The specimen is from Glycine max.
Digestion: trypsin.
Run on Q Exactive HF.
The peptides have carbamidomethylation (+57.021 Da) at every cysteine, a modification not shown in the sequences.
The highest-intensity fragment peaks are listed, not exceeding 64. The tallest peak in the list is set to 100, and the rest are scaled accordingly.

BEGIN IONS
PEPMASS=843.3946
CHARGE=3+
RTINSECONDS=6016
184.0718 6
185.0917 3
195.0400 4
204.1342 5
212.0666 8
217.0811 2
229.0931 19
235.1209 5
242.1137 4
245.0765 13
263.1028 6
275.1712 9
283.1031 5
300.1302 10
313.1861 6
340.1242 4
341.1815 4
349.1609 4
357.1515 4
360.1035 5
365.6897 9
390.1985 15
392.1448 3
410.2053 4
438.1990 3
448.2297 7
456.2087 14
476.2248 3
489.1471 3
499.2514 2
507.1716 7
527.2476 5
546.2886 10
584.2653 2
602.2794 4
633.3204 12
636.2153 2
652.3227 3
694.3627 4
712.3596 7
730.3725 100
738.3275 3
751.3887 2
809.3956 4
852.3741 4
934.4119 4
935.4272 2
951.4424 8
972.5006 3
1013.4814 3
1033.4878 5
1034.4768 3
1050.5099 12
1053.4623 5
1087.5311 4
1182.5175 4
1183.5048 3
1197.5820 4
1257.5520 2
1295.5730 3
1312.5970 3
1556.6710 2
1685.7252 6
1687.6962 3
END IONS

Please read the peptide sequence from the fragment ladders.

In neutral form, the 3+ precursor at m/z 843.3946 has a mass of 2527.162 Da.

Series: y; read from: C-terminus; start: water plus a proton (19.018):
y2 204.1342: +185.1164 = a gap that could be G + K
y3 275.1712: +71.0370 = A
y4 390.1985: +115.0273 = D
y(n) 546.2886: +156.0901 = a gap that could be R, or G + V
y(n) 633.3204: +87.0318 = S
y(n) 730.3725: +97.0521 = P
y(n) 972.5006: +242.1281 = a gap that could be E + L/I, or K + N
y(n) 1087.5311: +115.0305 = D
Whole peptide (MH+) minus the last y ion: 1440.64 = a stretch of undetermined residues

Start at 1.007 (a proton) and follow the b series from the N-terminus:
b2 229.0931: +228.0858 = a gap that could be M + P, or N + N
b3 300.1302: +71.0371 = A
b4 357.1515: +57.0213 = G
b(n) 738.3275: +381.1760 = a stretch of undetermined residues
b(n) 852.3741: +114.0466 = N
b(n) 951.4424: +99.0683 = V
b(n) 1050.5099: +99.0675 = V
b(n) 1197.5820: +147.0721 = F
b(n) 1312.5970: +115.0150 = D
b(n) 1556.6710: +244.0740 = a gap that could be D + E, or M(+15.99) + P
b(n) 1685.7252: +129.0542 = E

b 1312.5970 plus y 1087.5311 differs from the neutral mass plus two protons by 129.05 = E
b 1685.7252 plus y 730.3725 differs from the neutral mass plus two protons by 113.08 = L/I

These singly charged ions give only part of the sequence: <gap 228.0858>AG<gap 381.1760>NVVFDEDELPS<gap 156.0901>DA<gap 185.1164>. Leu and Ile weigh the same, so both are written L.

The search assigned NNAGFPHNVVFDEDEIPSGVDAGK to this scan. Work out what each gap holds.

228.0858 Da is NN, whose residues add up to 228.086.
381.1760 Da is FPH, whose residues add up to 381.180.
156.0901 Da is GV, whose residues add up to 156.090.
185.1164 Da is GK, whose residues add up to 185.116.
Whole peptide: calculated 2527.162 Da, measured 2527.162.

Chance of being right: 0.99
Peak labels: 204.1342 y2 +GK | 275.1712 y3 +A | 390.1985 y4 +D | 546.2886 y6 +GV | 633.3204 y7 +S | 730.3725 y8 +P | 365.6897 y8 2+ | 972.5006 y10 +EI | 1087.5311 y11 +D | 229.0931 b2 +NN | 300.1302 b3 +A | 357.1515 b4 +G | 738.3275 b7 +FPH | 852.3741 b8 +N | 951.4424 b9 +V | 476.2248 b9 2+ | 1050.5099 b10 +V | 1197.5820 b11 +F | 1312.5970 b12 +D | 1556.6710 b14 +ED | 1685.7252 b15 +E | 712.3596 y8-H2O | 212.0666 b2-NH3 | 283.1031 b3-NH3 | 340.1242 b4-NH3 | 934.4119 b9-NH3 | 1033.4878 b10-NH3 | 1295.5730 b12-NH3 | 185.0917 PS internal | 217.0811 DE-CO internal | 235.1209 PH internal | 242.1137 PSG internal | 245.0765 DE internal | 263.1028 FD internal | 313.1861 NVV internal | 341.1815 PSGV internal | 349.1609 PHN internal | 360.1035 DED internal | 392.1448 FDE internal | 448.2297 PHNV internal | 456.2087 PSGVD internal | 489.1471 DEDE internal | 507.1716 FDED internal | 527.2476 PSGVDA internal | 694.3627 PHNVVF internal